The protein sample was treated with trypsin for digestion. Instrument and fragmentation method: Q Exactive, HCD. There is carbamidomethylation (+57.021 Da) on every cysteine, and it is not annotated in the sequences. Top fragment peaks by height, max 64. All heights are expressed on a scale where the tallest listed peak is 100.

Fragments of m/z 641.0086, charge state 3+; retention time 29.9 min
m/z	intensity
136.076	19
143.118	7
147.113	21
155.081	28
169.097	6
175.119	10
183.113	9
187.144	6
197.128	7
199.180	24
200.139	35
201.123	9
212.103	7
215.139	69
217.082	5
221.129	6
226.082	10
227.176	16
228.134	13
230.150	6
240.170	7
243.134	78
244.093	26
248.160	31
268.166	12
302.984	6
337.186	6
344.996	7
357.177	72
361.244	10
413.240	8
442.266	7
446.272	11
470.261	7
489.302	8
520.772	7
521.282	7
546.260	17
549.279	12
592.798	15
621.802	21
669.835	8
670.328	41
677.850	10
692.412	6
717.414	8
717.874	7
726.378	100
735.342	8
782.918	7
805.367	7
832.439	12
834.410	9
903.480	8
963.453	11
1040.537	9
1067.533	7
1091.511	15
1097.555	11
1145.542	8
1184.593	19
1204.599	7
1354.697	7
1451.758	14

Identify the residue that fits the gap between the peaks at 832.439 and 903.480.
Spacing 71.041 -> alanine (A), residue mass 71.037.

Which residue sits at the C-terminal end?
Lysine, written K.

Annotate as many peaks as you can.
147.113 (y1); 155.081 (internal PG); 183.113 (internal IS-18); 200.139 (internal NL-28); 201.123 (internal IS); 215.139 (a2); 226.082 (internal EN-18); 228.134 (internal NL); 230.150 (y2-18); 243.134 (b2); 244.093 (internal EN); 248.160 (y2); 268.166 (internal LPG); 357.177 (b3); 361.244 (y3); 442.266 (a4); 470.261 (b4); 489.302 (y4); 520.772 (y9^2); 549.279 (y10^2); 592.798 (y11^2); 677.850 (y13^2); 717.414 (y6); 726.378 (y14^2); 782.918 (y15^2); 832.439 (y7); 903.480 (y8); 1040.537 (y9); 1097.555 (y10); 1184.593 (y11); 1204.599 (b12); 1354.697 (y13); 1451.758 (y14)

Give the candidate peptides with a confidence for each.
IENLPGISGHADVEQLTK
Match confidence: confident
Runners-up: none in contention

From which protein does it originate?
Metallo-beta-lactamase domain protein (RIL182_01659, C7G7W6), residues 401 to 418.

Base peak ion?
m/z 726.378 = y14^2; the last 14 residues (PGISGHADVEQLTK), charge 2+.